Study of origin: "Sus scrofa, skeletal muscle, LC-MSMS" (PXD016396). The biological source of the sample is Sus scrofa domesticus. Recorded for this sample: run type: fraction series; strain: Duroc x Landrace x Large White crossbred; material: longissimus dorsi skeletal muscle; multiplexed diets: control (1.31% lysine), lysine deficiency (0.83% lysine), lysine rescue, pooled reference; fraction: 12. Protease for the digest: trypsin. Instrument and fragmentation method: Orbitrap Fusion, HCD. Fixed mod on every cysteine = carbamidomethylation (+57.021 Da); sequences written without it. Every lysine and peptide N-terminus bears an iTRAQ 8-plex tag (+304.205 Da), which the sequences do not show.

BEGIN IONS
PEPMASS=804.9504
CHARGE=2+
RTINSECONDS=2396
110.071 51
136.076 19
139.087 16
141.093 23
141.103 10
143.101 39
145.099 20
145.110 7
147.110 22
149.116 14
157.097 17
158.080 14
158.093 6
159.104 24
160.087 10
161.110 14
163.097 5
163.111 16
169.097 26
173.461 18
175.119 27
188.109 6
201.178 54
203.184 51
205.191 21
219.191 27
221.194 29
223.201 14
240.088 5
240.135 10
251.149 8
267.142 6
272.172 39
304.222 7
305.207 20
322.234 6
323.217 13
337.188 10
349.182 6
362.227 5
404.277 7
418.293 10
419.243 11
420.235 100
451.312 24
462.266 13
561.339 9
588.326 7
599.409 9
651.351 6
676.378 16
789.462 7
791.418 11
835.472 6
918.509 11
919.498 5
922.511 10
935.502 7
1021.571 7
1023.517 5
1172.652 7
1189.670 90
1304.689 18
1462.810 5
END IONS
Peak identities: b1+ 420.235, y11+ 1189.670, immonium H 110.071, y2+ 272.172, y1+ 175.119, y8+ 922.511, b3+ 588.326, y11-NH3+ 1172.652, y9+ 1021.571, y5+ 651.351, y1-NH3+ 158.093, y7+ 835.472
Match: DPAVSALHIEPR - 0.99
Monoisotopic mass: 1607.8938 Da; Error: -4.7 ppm; Matched intensity: 31%; Bonds covered: 7 of 11; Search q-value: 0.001; Measured neutral mass: 1607.886 Da; Order taken from the database: P2-A3, A6-L7, H8-E10